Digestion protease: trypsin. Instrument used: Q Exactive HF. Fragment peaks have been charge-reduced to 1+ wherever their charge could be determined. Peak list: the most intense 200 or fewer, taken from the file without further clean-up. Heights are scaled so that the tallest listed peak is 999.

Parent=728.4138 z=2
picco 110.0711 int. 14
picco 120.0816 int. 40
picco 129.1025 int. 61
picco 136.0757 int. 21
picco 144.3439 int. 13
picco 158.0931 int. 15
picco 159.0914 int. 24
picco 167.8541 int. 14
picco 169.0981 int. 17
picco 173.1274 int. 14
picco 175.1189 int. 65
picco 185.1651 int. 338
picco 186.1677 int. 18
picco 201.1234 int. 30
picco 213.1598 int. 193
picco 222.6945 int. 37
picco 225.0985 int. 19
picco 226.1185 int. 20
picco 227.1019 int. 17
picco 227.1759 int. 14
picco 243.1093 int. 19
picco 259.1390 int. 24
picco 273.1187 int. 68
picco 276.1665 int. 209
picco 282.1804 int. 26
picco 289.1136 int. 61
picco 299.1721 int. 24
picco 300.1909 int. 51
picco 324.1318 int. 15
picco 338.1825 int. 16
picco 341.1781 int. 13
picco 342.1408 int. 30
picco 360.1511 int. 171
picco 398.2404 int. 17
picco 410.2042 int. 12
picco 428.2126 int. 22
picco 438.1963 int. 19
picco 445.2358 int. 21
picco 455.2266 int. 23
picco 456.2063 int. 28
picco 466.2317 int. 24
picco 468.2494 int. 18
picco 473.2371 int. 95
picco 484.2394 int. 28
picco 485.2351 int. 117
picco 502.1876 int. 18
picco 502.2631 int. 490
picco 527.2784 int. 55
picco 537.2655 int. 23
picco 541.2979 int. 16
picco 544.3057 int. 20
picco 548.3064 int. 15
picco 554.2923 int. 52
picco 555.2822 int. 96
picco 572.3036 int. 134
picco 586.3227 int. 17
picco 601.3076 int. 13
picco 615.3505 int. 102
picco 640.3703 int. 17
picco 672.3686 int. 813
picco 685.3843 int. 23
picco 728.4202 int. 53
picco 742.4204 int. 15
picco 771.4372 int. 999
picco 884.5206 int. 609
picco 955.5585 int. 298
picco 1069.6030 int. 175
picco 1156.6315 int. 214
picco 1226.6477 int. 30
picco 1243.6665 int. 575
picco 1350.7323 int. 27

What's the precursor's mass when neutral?
1454.813 Da, calculated as (m/z − 1.00728) × 2.

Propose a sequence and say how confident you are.
VLSSNAIVGLPETR
Probability correct: 0.99
Other candidates: none found

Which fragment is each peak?
y(1)-NH3 at 158.0931, internal LS-CO at 173.1274, y(1) at 175.1189, a(2) at 185.1651, a(2)+i at 186.1677, internal LS at 201.1234, b(2) at 213.1598, internal PE at 227.1019, y(2)-NH3 at 259.1390, internal SNA at 273.1187, y(2) at 276.1665, b(3)-H2O at 282.1804, internal SSN at 289.1136, internal NAI at 299.1721, b(3) at 300.1909, internal SSNA at 360.1511, internal NAIV at 398.2404, b(5)-NH3 at 484.2394, y(4)-NH3 at 485.2351, y(4) at 502.2631, a(6) at 544.3057, b(6)-H2O at 554.2923, b(6)-NH3 at 555.2822, b(6) at 572.3036, y(5) at 615.3505, y(6) at 672.3686, b(7) at 685.3843, y(7) at 771.4372, y(8) at 884.5206, y(9) at 955.5585, y(10) at 1069.6030, y(11) at 1156.6315, y(12)-NH3 at 1226.6477, y(12) at 1243.6665

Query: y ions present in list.
y1, y2, y4, y5, y6, y7, y8, y9, y10, y11 and y12.